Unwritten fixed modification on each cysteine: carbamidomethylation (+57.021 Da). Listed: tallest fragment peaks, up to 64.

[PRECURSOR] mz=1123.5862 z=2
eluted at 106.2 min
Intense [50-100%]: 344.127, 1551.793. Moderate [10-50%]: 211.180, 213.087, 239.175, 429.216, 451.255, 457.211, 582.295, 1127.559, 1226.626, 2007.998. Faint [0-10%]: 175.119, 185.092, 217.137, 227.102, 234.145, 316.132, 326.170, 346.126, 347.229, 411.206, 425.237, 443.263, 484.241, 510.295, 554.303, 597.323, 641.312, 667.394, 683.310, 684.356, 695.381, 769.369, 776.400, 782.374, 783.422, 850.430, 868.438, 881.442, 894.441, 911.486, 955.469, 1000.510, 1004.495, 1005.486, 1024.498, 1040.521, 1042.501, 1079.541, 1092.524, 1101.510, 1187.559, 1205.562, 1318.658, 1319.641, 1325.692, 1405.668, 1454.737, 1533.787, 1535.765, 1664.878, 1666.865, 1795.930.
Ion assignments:
185.09	PD-CO internal
211.18	a_2
213.09	PD internal
227.10	PE internal
234.15	y_2
239.18	b_2
326.17	PEV internal
344.13	PDM internal
347.23	y_3
425.24	PEVV internal
451.26	b_4
457.21	PDMI internal
510.30	y_4
554.30	a_5
582.30	b_5
597.32	y_5
641.31	PEVVSE internal
683.31	PDMIPE internal
684.36	y_6
695.38	b_6
776.40	y_14++
783.42	y_7
911.49	y_8
1004.50	y_18++
1040.52	y_9
1127.56	y_10
1226.63	y_11
1325.69	y_12
1454.74	y_13
1533.79	y_14-H2O
1551.79	y_14
1664.88	y_15
1795.93	y_16
2008.00	y_18
Proposed peptide: [Delta:H(2)C(2)]-LVPDMIPEVVSEQVSSYLSK, probability 0.85; or something else, probability 0.15
Mass error: +1.2 ppm; Bonds covered: 16 of 19; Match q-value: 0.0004; Protein match: Cytosolic non-specific dipeptidase (Cndp2, Q9D1A2); Precursor neutral mass: 2245.158 Da; Residues whose order the peaks leave open: L1-V2, P3-D4, S19-K20

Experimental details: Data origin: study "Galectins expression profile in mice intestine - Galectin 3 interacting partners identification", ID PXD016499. Species of origin: Mus musculus. Recorded for this sample: strain: C57BL/6; material: jejunum enterocytes. enzyme=trypsin. Fragmentation method: HCD.